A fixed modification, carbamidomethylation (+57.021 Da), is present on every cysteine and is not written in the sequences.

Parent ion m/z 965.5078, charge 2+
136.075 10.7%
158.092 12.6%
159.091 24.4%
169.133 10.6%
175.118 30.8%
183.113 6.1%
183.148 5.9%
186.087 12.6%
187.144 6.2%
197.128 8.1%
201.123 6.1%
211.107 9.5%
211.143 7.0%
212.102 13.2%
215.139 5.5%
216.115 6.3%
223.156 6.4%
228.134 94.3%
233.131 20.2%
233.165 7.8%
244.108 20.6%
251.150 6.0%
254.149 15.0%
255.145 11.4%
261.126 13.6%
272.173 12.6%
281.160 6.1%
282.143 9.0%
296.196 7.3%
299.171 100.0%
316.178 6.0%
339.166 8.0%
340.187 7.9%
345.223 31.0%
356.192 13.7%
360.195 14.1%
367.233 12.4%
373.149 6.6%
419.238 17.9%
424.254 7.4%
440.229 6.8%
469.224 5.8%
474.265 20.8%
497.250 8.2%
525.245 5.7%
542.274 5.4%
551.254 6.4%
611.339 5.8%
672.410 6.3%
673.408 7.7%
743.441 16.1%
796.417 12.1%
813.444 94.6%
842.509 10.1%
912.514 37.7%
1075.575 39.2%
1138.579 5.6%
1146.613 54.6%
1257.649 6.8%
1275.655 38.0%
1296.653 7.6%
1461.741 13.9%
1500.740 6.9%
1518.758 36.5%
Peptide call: INALGWEAYVPLEEGLR 0.99
Molecular formula: C89H136N22O26
Theoretical neutral mass: 1928.9996 Da
Error: +0.7 ppm
Share of listed intensity explained: 72%
Backbone bonds with an ion: 12 of 16
Neutral mass: 1929.001 Da
Fragment annotation: 136.075 [Imm-Y]; 158.092 [y1-17]; 159.091 [Imm-W]; 169.133 [int(VP-28)]; 175.118 [y1]; 183.148 [int(PL-28)]; 186.087 [int(NA)]; 197.128 [int(VP)]; 211.107 [b2-17]; 211.143 [int(PL)]; 228.134 [b2]; 244.108 [int(GW)]; 281.160 [b3-18]; 282.143 [b3-17]; 299.171 [b3]; 340.187 [int(PLE)]; 345.223 [y3]; 356.192 [int(NALG)]; 373.149 [int(GWE)]; 474.265 [y4]; 796.417 [y7-17]; 813.444 [y7]; 912.514 [y8]; 1075.575 [y9]; 1146.613 [y10]; 1257.649 [y11-18]; 1275.655 [y11]; 1461.741 [y12]; 1500.740 [y13-18]; 1518.758 [y13]

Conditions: The protease here was trypsin. Which instrument and fragmentation? Q Exactive and HCD.